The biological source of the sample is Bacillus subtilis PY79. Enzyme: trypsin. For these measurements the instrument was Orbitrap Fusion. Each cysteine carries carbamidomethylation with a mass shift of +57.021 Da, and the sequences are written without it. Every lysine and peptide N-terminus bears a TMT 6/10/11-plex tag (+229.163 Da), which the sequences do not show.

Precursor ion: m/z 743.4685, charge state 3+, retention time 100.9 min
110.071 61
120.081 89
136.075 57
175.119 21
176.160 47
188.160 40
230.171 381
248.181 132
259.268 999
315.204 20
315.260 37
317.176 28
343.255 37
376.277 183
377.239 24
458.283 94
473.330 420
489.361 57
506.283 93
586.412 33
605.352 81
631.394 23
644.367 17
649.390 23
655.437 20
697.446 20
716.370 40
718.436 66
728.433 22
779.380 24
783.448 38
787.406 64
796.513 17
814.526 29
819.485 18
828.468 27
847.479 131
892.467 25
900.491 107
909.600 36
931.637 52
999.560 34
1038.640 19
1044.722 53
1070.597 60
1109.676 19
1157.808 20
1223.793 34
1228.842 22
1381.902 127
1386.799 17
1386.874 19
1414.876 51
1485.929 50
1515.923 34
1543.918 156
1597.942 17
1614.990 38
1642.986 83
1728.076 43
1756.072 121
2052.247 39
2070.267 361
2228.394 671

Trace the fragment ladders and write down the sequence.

Precursor record: m/z 743.4685 | charge 3+ | neutral mass 2227.384 Da.

y series, reading in from the C-terminus, initial value water plus a proton (19.018):
y1 376.277: +357.259 = K(+229.16)
y2 473.330: +97.053 = P
y3 586.412: +113.082 = L/I
y5 814.526: +228.114 = a mass that would fit D + L/I, or E + V
From the end of the y ladder to the whole peptide (MH+): 1413.86 = unidentified residues

b series, read from the N-terminus, beginning at a proton (1.007):
b1 377.239: +376.232 = F with the terminal +229.16
b2 506.283: +129.044 = E
b3 605.352: +99.069 = V
b4 718.436: +113.084 = L/I
b5 847.479: +129.043 = E
b? 1414.876: +567.397 = unidentified residues
b? 1543.918: +129.042 = E
b? 1642.986: +99.068 = V
b? 1756.072: +113.086 = L/I
Going from the last b ion to the whole peptide (MH+ minus water): 454.31 = a mass that would fit K(+229.16) + P

So far the sequence reads FEVLE{567.397}EVLPK, with masses in place of the unread parts. Leu and Ile weigh the same, so both are written L.

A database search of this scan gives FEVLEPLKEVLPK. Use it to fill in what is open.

567.397 = PLK[+229.1629] (calculated 567.395)
The peptide's calculated mass is 2227.380 Da.

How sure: very high
Fragment assignments: y1+ +K (376.277), y2+ +P (473.330), y3+ +L (586.412), y5+ +EV (814.526), b1+ +F (377.239), b2+ +E (506.283), b3+ +V (605.352), b4+ +L (718.436), b5+ +E (847.479), b8+ +PLK (1414.876), b9+ +E (1543.918), b10+ +V (1642.986), b11+ +L (1756.072), y5-H2O+ (796.513), a5+ (819.485), a8+ (1386.874), a9+ (1515.923), a10+ (1614.990), a11+ (1728.076), precursor+ (2228.394), int(EPLK) (697.446), int(PLKEVL) (909.600), imm F (120.081), whole tag (230.171)
Another precursor seems to contribute: LDEEALVAILTKPK/3 at m/z 743.14, with b2+ (458.283), b4+ (716.370), b5+ (787.406), b6+ (900.491), y4+ (931.637), b7+ (999.560), y5+ (1044.722), b8+ (1070.597), y6+ (1157.808), y7+ (1228.842)